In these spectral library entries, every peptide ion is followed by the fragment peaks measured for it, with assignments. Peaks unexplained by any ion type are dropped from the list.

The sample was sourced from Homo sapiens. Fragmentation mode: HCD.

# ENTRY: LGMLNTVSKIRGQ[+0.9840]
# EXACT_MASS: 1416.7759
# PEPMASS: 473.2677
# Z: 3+
#m/z,RA %,label
143.118,10,a2+
161.075,9,int GM-CO
171.113,14,b2+
189.070,13,int GM
198.088,6,int NT-H2O
216.099,10,int NT
216.134,5,int SK
217.138,19,int ML-CO
228.135,12,int LN
245.133,6,int ML
302.155,8,b3+
311.171,7,int LNT-H2O
329.184,9,int LNT
345.202,6,y6++
361.184,18,y3+
394.735,5,y7++
436.256,6,y8-H2O++
445.260,11,y8++
493.276,9,y9-H2O++
493.773,11,y9-NH3++
502.282,26,y9++
549.820,6,y10-H2O++
550.315,8,y10-NH3++
558.824,34,y10++
602.365,20,y5+
624.344,12,y11++
652.855,33,y12++
689.396,100,y6+
788.466,38,y7+
889.514,27,y8+
986.535,12,y9-NH3+
1003.555,30,y9+
1116.640,6,y10+
Reliability: near certain

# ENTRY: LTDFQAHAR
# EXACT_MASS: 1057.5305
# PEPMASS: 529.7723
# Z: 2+
#m/z,RA %,label
110.071,11,imm H
120.081,9,imm F
175.118,13,y1+
187.144,20,a2+
197.127,9,b2-H2O+
215.138,15,b2+
246.155,17,y2+
365.190,21,y6++
383.215,14,y3+
454.252,46,y4+
473.229,51,y8++
582.311,52,y5+
729.379,62,y6+
844.404,100,y7+
945.457,27,y8+
Reliability: near certain

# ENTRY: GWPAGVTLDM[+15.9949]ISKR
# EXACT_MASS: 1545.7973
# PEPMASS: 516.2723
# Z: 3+
#m/z,RA %,label
175.118,28,y1+
216.113,100,a2+
226.118,57,int PAG
228.134,38,int AGV
244.108,53,b2+
258.144,14,int GVT
325.186,26,int PAGV
390.244,27,y3+
435.238,24,y12+++
490.264,30,y8++
503.327,19,y4+
536.311,21,y10-CH4SO++
568.313,39,y10++
571.830,23,y11-CH4SO++
586.364,17,y5-CH4SO+
603.827,30,y11++
620.358,19,y12-CH4SO++
652.354,29,y12++
701.393,20,y6-CH4SO+
765.392,22,y6+
878.472,18,y7+
915.524,39,y8-CH4SO+
979.523,36,y8+
Reliability: near certain

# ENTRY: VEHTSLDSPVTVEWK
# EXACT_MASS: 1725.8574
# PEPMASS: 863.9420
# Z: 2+
#m/z,RA %,label
110.073,24,imm H
159.093,16,imm W
239.115,19,int HT
267.110,19,int EH
333.194,88,y2+
366.180,74,b3+
444.228,24,y3-H2O+
467.229,31,b4+
554.263,29,b5+
740.881,100,y13-H2O++
749.886,70,y13++
854.935,27,precursor-H2O++
858.474,22,y7+
945.511,31,y8+
1260.655,89,y11+
1361.698,56,y12+
1394.689,20,b13+
Reliability: near certain